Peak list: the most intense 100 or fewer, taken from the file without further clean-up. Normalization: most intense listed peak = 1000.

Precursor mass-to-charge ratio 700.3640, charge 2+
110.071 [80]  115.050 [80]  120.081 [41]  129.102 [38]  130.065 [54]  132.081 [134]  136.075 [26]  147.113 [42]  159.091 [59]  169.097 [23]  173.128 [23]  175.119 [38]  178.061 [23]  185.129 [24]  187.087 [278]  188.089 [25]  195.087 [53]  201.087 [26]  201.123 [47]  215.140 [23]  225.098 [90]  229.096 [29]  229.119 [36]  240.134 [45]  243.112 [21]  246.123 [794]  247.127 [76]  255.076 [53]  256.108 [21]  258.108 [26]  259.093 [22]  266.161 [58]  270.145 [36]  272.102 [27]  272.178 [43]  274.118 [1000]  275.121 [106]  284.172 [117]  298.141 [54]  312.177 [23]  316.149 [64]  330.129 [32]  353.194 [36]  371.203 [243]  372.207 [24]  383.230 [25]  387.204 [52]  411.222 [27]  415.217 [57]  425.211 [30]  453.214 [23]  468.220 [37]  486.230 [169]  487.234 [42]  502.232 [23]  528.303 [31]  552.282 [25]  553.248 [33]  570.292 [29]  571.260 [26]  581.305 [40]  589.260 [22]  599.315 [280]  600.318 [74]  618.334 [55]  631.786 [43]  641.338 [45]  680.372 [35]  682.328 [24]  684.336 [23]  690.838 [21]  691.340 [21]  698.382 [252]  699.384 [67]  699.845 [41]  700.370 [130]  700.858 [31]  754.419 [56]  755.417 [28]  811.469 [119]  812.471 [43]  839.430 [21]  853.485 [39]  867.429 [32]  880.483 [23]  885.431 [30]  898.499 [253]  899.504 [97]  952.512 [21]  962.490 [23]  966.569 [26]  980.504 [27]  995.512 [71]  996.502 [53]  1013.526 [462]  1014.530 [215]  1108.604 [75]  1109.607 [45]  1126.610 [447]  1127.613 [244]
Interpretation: SWLDSLVLDSHK - 0.99
Mods: none
Molecular formula: C63H98N16O20
Theoretical neutral mass: 1398.7143 Da
Error: -0.6 ppm
Stretches of unproven order: S1-W2
Annotation:
  110.071 imm H
  129.102 y1-H2O
  147.113 y1
  159.091 imm W
  173.128 internal-SL-CO
  201.123 internal-SL
  225.098 internal-SH
  229.119 internal-LD
  246.123 a2
  247.127 a2 iso1
  256.108 b2-H2O
  266.161 y2-H2O
  274.118 b2
  275.121 b2 iso1
  284.172 y2
  298.141 internal-LDS-H2O
  316.149 internal-LDS
  353.194 y3-H2O
  371.203 y3
  372.207 y3 iso1
  387.204 b3
  415.217 internal-DSLV
  468.220 y4-H2O
  486.230 y4
  487.234 y4 iso1
  502.232 b4
  581.305 y5-H2O
  589.260 b5
  599.315 y5
  600.318 y5 iso1
  680.372 y6-H2O
  684.336 b6-H2O
  698.382 y6
  699.384 y6 iso1
  811.469 y7
  812.471 y7 iso1
  880.483 y8-H2O
  898.499 y8
  899.504 y8 iso1
  995.512 y9-H2O
  996.502 y9-NH3
  1013.526 y9
  1014.530 y9 iso1
  1108.604 y10-H2O
  1109.607 y10-H2O iso1
  1126.610 y10
  1127.613 y10 iso1

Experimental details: Fragmentation technique: HCD. Source: synthetic peptides.